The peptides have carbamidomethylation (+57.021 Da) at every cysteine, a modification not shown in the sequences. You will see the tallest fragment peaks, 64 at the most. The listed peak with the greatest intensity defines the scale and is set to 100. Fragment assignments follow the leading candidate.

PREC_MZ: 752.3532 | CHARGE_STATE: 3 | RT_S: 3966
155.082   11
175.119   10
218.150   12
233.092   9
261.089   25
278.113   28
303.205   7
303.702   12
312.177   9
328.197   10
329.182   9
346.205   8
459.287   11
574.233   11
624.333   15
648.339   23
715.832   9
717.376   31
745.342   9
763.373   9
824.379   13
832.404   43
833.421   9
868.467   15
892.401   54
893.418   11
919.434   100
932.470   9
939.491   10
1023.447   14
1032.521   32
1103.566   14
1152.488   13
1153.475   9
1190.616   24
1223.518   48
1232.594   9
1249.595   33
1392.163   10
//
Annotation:
- y2+ +AK, 218.150
- y3+ +Q, 346.205
- y4+ +L, 459.287
- y6+ +EE, 717.376
- y7+ +D, 832.404
- y8+ +S, 919.434
- y9+ +L, 1032.521
- y10+ +A, 1103.566
- y11+ +E, 1232.594
- b6+, 648.339
- b7+ +N(deam), 763.373
- b8+ +E, 892.401
- b9+ +M, 1023.447
- b10+ +E, 1152.488
- b11+ +A, 1223.518
- y3-H2O+, 328.197
- y3-NH3+, 329.182
- b7-H2O+, 745.342
- internal-EM, 261.089
Match: KVEGYAN(deam)EMEALSDEELQAK (very high)
Molecular formula: C95H151N23O38S; Calculated monoisotopic mass: 2254.0311 Da; Error: +3.0 ppm; Cleavages seen: 12 of 19; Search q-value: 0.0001; Protein match: Protein translocase subunit SecA (secA, Q8DSF0); Residues: 25-44

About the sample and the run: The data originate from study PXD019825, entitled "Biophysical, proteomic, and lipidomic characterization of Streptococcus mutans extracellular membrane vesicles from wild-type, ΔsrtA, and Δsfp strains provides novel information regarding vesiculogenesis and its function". The sample under study is from Streptococcus mutans serotype C. Sample conditions: material: cytoplasmic membrane; medium: Terleckyj defined medium; genotype: srtA deletion. The digestion used trypsin. The instrument used was Q Exactive HF.